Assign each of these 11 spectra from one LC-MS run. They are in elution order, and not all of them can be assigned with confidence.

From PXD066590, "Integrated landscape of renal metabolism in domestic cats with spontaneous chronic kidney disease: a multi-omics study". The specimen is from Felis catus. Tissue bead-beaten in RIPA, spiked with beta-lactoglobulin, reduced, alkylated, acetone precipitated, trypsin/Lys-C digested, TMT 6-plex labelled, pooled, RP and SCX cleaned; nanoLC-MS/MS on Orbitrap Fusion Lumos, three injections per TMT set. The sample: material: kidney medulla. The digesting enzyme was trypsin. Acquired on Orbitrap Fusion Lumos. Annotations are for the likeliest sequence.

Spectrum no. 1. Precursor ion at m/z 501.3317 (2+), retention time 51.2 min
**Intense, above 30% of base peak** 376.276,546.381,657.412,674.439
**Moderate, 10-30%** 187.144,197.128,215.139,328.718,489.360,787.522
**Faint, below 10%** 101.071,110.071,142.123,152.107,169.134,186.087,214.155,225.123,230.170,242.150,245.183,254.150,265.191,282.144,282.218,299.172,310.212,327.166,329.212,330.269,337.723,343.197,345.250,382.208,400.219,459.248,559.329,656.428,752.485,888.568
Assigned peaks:
| m/z | ion |
|---|---|
| 376.28 | y1 |
| 489.36 | y2 |
| 546.38 | y3 |
| 674.44 | y4 |
| 337.72 | y4 2+ |
| 787.52 | y5 |
| 888.57 | y6 |
| 215.14 | b2 |
| 656.43 | y4-H2O |
| 657.41 | y4-NH3 |
| 329.21 | y4-NH3 2+ |
| 197.13 | b2-H2O |
| 310.21 | b3-H2O |
| 187.14 | a2 |
| 186.09 | int. QG |
| 214.16 | int. IQ-CO |
| 242.15 | int. IQ |
| 299.17 | int. IQG |
| 343.20 | int. TIQ |
| 400.22 | int. TIQG |
| 101.07 | imm. Q |
| 230.17 | intact tag |
Call: LTIQGLK[+229.1629]
Posterior probability: 98%
Lower-ranked matches: none found
Modified residues: a TMT 6/10/11-plex tag on K7 | Molecular formula: C43[13C]4H85N10[15N]O12 | Theoretical neutral mass: 1000.6484 Da | Mass error: +0.5 ppm

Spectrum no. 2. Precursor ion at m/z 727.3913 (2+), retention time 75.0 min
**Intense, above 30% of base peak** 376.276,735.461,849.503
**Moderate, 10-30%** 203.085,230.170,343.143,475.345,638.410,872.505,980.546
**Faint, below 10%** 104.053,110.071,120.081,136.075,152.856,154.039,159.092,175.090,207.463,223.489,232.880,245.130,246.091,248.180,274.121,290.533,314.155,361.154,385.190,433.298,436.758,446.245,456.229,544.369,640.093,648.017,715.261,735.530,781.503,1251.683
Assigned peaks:
| m/z | ion |
|---|---|
| 376.28 | y1 |
| 475.35 | y2 |
| 638.41 | y3 |
| 735.46 | y4 |
| 849.50 | y5 |
| 980.55 | y6 |
| 203.09 | b2 |
| 274.12 | b3 |
| 361.15 | b4 |
| 343.14 | b4-H2O |
| 456.23 | b5-H2O |
| 175.09 | a2 |
| 245.13 | int. IM |
| 246.09 | int. MN |
| 104.05 | imm. M |
| 136.08 | imm. Y |
| 230.17 | intact tag |
Call: MAASIMNPYVK[+229.1629]
Posterior probability: 99%
Lower-ranked matches: none found
Modified residues: a TMT 6/10/11-plex tag on K11 | Molecular formula: C62[13C]4H109N14[15N]O17S2 | Theoretical neutral mass: 1452.7672 Da | Mass error: +0.6 ppm

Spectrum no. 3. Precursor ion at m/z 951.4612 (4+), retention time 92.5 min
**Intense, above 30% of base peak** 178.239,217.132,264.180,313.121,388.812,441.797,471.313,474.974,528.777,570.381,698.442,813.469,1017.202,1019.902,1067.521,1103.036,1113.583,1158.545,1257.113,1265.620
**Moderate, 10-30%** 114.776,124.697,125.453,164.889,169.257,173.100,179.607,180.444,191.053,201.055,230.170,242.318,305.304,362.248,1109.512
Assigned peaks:
| m/z | ion |
|---|---|
| 471.31 | b2 |
| 570.38 | b3 |
| 698.44 | b4 |
| 813.47 | b5 |
| 1113.58 | b8 |
| 1158.55 | y19-NH3 2+ |
| 230.17 | intact tag |
Call: [+229.1629]-IQVQDNEGC[+57.0215]PVEASVK[+229.1629]DNGNGTYSC[+57.0215]SYVPR via the M+1 peak
Posterior probability: 35%
Lower-ranked matches: [+229.1629]-IQVQDNEGC[+57.0215]PVEASVK[+229.1629]DN[+0.9840]GNGTYSC[+57.0215]SYVPR [15%]; [+229.1629]-IQVQDNEGC[+57.0215]PVEASVK[+229.1629]DNGN[+0.9840]GTYSC[+57.0215]SYVPR [10%]; none of these [40%]

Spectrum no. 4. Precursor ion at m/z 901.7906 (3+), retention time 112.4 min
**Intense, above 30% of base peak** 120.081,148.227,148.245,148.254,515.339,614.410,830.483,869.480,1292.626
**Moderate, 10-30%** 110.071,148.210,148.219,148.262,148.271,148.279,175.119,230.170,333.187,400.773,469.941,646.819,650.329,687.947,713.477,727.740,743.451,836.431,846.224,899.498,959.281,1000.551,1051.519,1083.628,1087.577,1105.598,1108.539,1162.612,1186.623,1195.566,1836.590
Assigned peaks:
| m/z | ion |
|---|---|
| 175.12 | y1 |
| 333.19 | y3 |
| 650.33 | y6 |
| 836.43 | y8 |
| 1051.52 | y11 |
| 1108.54 | y12 |
| 1195.57 | y13 |
| 1292.63 | y14 |
| 646.82 | y14 2+ |
| 515.34 | b3 |
| 614.41 | b4 |
| 743.45 | b5 |
| 830.48 | b6 |
| 1105.60 | b9 |
| 1162.61 | b10 |
| 899.50 | b7-H2O |
| 1000.55 | b8-H2O |
| 1087.58 | b9-H2O |
| 120.08 | imm. F |
| 230.17 | intact tag |
Call: [+229.1629]-ATLVESSTSGFTPSGGGTSVSMVASR via the M+1 peak
Posterior probability: 99%
Lower-ranked matches: none found
Modified residues: a TMT 6/10/11-plex tag on the N-terminus | Molecular formula: C110[13C]4H189N30[15N]O42S | Theoretical neutral mass: 2701.3432 Da

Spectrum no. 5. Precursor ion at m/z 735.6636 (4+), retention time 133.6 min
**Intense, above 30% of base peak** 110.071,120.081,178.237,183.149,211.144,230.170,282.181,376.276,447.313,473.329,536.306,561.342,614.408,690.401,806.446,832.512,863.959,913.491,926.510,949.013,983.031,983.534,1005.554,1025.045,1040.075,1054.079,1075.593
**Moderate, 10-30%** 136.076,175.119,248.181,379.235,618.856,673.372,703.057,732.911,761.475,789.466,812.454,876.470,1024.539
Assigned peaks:
| m/z | ion |
|---|---|
| 376.28 | y1 |
| 447.31 | y2 |
| 690.40 | y4 |
| 789.47 | y5 |
| 614.41 | b4 |
| 761.48 | b5 |
| 832.51 | b6 |
| 876.47 | b12 2+ |
| 983.03 | b14 2+ |
| 673.37 | y4-NH3 |
| 120.08 | imm. F |
| 230.17 | intact tag |
| 983.53 | b14 2+ iso1 |
Call: [+229.1629]-VIATFAC[+57.0215]SGEK[+229.1629]EVNLAVQDAK[+229.1629] via the M+2 peak
Posterior probability: 75%
Lower-ranked matches: [+229.1629]-VIATFAC[+57.0215]SGEK[+229.1629]EVN[+0.9840]LAVQDAK[+229.1629] via the M+1 peak [10%]

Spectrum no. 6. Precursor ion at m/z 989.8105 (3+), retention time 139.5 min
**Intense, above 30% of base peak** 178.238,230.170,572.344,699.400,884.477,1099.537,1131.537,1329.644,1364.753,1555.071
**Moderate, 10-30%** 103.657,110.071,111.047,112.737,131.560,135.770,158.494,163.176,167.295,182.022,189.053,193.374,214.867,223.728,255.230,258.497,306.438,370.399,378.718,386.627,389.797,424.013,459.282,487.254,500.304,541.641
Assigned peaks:
| m/z | ion |
|---|---|
| 1099.54 | y9 |
| 1329.64 | y11 |
| 500.30 | b3 |
| 699.40 | b5 |
| 884.48 | b7 |
| 1131.54 | b9 |
| 230.17 | intact tag |
Call: [+229.1629]-AAQAQGQSC[+57.0215]EYTLMVGYQC[+57.0215]GLVFR via the M+1 peak
Posterior probability: 90%
Lower-ranked matches: none found
Modified residues: a TMT 6/10/11-plex tag on the N-terminus, carbamidomethylation on C9 and carbamidomethylation on C19 | Molecular formula: C125[13C]4H201N34[15N]O39S3 | Theoretical neutral mass: 2965.4088 Da

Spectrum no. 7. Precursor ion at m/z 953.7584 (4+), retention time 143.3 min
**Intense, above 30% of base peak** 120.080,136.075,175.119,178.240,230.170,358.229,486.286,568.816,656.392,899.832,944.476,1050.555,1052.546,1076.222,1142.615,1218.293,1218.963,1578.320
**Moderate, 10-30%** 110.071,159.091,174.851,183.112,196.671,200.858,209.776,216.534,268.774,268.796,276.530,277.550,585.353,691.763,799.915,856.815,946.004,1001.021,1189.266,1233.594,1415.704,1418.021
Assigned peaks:
| m/z | ion |
|---|---|
| 175.12 | y1 |
| 568.82 | y7 2+ |
| 799.92 | y11 2+ |
| 856.82 | y18 3+ |
| 899.83 | y19 3+ |
| 1578.32 | y23 2+ |
| 1052.55 | y23 3+ |
| 1076.22 | y24 3+ |
| 358.23 | b1 |
| 486.29 | b2 |
| 585.35 | b3 |
| 656.39 | b4 |
| 944.48 | b13 2+ |
| 1001.02 | b14 2+ |
| 1050.56 | b15 2+ |
| 1142.62 | b17 2+ |
| 136.08 | imm. Y |
| 230.17 | intact tag |
Call: [+229.1629]-QQVAPMDDETGK[+229.1629]ELVLALYDYQEK[+229.1629]SPR via the M+1 peak
Posterior probability: 98%
Lower-ranked matches: none found
Modified residues: a TMT 6/10/11-plex tag on the N-terminus, a TMT 6/10/11-plex tag on K12 and a TMT 6/10/11-plex tag on K24 | Molecular formula: C160[13C]12H275N38[15N]3O53S | Theoretical neutral mass: 3810.0118 Da

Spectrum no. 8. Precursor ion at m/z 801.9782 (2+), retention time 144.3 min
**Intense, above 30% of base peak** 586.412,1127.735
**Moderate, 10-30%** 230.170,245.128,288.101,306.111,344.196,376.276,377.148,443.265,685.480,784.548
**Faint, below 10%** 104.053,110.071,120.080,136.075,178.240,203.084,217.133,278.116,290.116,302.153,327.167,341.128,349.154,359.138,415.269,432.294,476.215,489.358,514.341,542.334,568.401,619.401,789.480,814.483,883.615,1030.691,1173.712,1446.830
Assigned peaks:
| m/z | ion |
|---|---|
| 376.28 | y1 |
| 489.36 | y2 |
| 586.41 | y3 |
| 685.48 | y4 |
| 784.55 | y5 |
| 883.62 | y6 |
| 1030.69 | y7 |
| 1127.74 | y8 |
| 306.11 | b3 |
| 377.15 | b4 |
| 476.22 | b5 |
| 568.40 | y3-H2O |
| 288.10 | b3-H2O |
| 359.14 | b4-H2O |
| 278.12 | a3 |
| 349.15 | a4 |
| 203.08 | int. MA |
| 217.13 | int. PF-CO |
| 245.13 | int. PF |
| 290.12 | int. SMA |
| 302.15 | int. MAV |
| 344.20 | int. VPF |
| 443.27 | int. VPFV |
| 542.33 | int. PFVVV |
| 104.05 | imm. M |
| 120.08 | imm. F |
| 230.17 | intact tag |
Call: SSMAVPFVVVPLK[+229.1629]
Posterior probability: 99%
Lower-ranked matches: none found
Modified residues: a TMT 6/10/11-plex tag on K13 | Molecular formula: C73[13C]4H128N15[15N]O18S | Theoretical neutral mass: 1601.9418 Da | Mass error: +0.0 ppm

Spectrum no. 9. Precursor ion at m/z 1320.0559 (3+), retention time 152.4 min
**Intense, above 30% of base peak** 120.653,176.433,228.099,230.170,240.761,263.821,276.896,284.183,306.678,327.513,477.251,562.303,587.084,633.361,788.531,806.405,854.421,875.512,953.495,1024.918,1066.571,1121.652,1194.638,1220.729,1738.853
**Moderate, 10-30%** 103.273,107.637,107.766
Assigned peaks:
| m/z | ion |
|---|---|
| 875.51 | y6 |
| 1121.65 | y8 |
| 1220.73 | y9 |
| 854.42 | b5 |
| 953.50 | b6 |
| 1066.57 | b7 |
| 1194.64 | b9 |
| 230.17 | intact tag |
Call: [+229.1629]-AFYENVLGAQVSEVVPVPEHGVSVVFVNLGNTK[+229.1629] via the M+1 peak
Posterior probability: 60%
Lower-ranked matches: none of these [40%]

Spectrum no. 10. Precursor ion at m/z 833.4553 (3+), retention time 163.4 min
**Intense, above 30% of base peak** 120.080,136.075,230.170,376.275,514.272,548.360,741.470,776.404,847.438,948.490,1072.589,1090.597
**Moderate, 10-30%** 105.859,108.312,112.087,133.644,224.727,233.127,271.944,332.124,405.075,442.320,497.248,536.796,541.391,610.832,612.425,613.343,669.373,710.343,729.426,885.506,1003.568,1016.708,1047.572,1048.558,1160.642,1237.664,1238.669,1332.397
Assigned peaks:
| m/z | ion |
|---|---|
| 514.27 | y5 |
| 613.34 | y6 |
| 776.40 | y7 |
| 847.44 | y8 |
| 948.49 | y9 |
| 1160.64 | y11 |
| 442.32 | b2 |
| 541.39 | b3 |
| 612.43 | b4 |
| 741.47 | b5 |
| 1003.57 | b7 |
| 1090.60 | b8 |
| 1237.66 | b9 |
| 497.25 | y5-NH3 |
| 1072.59 | b8-H2O |
| 112.09 | imm. R-NH3 |
| 120.08 | imm. F |
| 136.08 | imm. Y |
| 230.17 | intact tag |
| 1238.67 | b9 iso1 |
Call: [+229.1629]-VIVAEFDSFVLVTAYVPNAGR via the M+2 peak
Posterior probability: 90%
Lower-ranked matches: none found
Modified residues: a TMT 6/10/11-plex tag on the N-terminus | Molecular formula: C114[13C]4H183N26[15N]O32 | Theoretical neutral mass: 2495.3627 Da

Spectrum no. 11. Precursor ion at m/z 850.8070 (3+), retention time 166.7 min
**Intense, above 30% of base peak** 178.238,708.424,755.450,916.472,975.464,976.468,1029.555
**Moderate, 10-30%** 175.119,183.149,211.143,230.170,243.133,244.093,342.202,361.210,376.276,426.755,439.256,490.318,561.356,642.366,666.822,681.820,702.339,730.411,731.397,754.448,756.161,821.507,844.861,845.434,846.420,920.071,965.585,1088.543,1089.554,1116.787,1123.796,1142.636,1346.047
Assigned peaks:
| m/z | ion |
|---|---|
| 376.28 | y1 |
| 490.32 | y2 |
| 561.36 | y3 |
| 708.42 | y4 |
| 821.51 | y5 |
| 361.21 | b1 |
| 731.40 | b4 |
| 846.42 | b5 |
| 975.46 | b6 |
| 1088.54 | b7 |
| 1029.56 | y16-NH3 2+ |
| 230.17 | intact tag |
| 976.47 | b6 iso1 |
| 1089.55 | b7 iso1 |
Call: [+229.1629]-MLQEDELQDAVLLLFANK[+229.1629] via the M+2 peak
Posterior probability: 60%
Lower-ranked matches: [+229.1629]-MLQEDELQ[+0.9840]DAVLLLFANK[+229.1629] via the M+1 peak [40%]